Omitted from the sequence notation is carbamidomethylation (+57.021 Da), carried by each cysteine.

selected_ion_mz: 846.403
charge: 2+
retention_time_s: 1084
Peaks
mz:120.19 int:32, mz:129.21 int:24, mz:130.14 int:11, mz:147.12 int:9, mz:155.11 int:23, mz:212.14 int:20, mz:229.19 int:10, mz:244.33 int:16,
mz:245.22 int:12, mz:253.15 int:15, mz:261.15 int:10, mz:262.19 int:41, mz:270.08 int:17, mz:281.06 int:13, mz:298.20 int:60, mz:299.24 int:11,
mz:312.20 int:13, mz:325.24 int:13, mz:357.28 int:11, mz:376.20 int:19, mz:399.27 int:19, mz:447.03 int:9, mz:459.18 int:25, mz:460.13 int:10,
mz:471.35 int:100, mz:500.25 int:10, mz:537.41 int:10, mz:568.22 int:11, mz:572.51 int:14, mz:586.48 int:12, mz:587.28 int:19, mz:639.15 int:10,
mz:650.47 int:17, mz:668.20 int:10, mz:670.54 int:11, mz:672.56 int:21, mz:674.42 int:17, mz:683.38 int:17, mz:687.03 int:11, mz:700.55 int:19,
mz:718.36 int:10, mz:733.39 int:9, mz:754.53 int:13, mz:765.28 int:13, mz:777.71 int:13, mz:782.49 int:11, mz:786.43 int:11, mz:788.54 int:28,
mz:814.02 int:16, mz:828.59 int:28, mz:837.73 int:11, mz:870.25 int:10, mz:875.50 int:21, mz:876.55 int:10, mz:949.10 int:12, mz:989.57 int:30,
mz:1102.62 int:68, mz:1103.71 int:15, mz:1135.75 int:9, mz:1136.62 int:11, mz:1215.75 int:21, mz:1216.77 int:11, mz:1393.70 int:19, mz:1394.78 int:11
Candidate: FNNTILNSNSSTHDK (99%)
Modified residues: none
Calculated mass: 1690.7911 Da
Matched intensity: 32%
Backbone bonds with an ion: 11 of 14
Measured neutral mass: 1690.791 Da
Order not fixed by the main ion series: F1-N3, H13-D14
Explained peaks: y1-18 at 129.21; y1 at 147.12; b2 or y2 at 262.19; b3 at 376.20; y3 at 399.27; y4 at 500.25; y5 at 587.28; y6 at 674.42; y7 at 788.54; p-18(2+) at 837.73; y8 at 875.50; y8 13C at 876.55; y9 at 989.57; y10 at 1102.62; y10 13C at 1103.71; y11 at 1215.75; y11 13C at 1216.77

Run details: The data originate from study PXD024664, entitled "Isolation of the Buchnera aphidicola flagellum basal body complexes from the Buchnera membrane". The sample material stems from Buchnera aphidicola str. APS (Acyrthosiphon pisum). Sample details: strain: APS (symbiont of Acyrthosiphon pisum); material: Buchnera cells isolated from pea aphids; host: Acyrthosiphon pisum line LSR1, 4th instar. Enzymatic digestion was performed using trypsin. The instrument was Orbitrap Fusion. Fragment m/z values are accurate only to about 0.5.